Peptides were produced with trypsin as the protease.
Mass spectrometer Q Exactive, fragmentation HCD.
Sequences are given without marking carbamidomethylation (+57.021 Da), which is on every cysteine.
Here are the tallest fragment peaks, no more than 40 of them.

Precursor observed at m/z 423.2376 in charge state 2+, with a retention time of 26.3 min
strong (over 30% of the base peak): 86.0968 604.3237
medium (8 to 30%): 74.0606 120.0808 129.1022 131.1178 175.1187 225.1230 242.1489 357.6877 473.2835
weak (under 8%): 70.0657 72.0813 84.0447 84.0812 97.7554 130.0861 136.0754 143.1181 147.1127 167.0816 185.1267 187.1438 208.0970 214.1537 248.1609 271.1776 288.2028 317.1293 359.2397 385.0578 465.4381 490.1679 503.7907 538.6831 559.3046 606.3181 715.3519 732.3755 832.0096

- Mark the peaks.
  175.1187 [y1 +R], 288.2028 [y2 +L], 359.2397 [y3 +A], 473.2835 [y4 +N], 604.3237 [y5 +M], 732.3755 [y6 +Q], 242.1489 [b2 +LQ], 271.1776 [y2-NH3], 715.3519 [y6-NH3], 225.1230 [b2-NH3], 214.1537 [a2], 185.1267 [int. AL], 317.1293 [int. MNA], 84.0447 [Imm-Q-NH3], 86.0968 [Imm-L/I]

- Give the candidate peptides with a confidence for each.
  LQMNALR
Conf.: 0.99
Next best: n/a